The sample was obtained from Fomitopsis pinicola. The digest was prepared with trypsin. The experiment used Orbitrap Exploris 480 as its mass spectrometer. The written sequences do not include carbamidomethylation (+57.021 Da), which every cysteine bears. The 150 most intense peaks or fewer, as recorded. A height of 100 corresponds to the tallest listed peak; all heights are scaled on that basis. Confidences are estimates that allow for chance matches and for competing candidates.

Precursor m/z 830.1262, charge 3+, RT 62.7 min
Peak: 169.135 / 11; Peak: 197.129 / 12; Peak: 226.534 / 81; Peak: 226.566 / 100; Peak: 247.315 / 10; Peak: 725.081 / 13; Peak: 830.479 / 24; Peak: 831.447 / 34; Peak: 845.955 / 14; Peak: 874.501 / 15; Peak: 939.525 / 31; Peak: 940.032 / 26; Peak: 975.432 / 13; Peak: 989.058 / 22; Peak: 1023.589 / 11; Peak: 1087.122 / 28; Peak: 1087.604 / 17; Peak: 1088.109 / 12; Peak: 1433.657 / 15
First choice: ISDPVVPYRETVKAESSIVALSK
Probability correct: 0.60
Not ruled out: something unlisted, 0.40
Observed mass: 2487.357 Da
Marked peaks:
725.08,y20^3
939.53,y17^2
940.03,y17^2+i
989.06,y18^2
1087.12,y20^2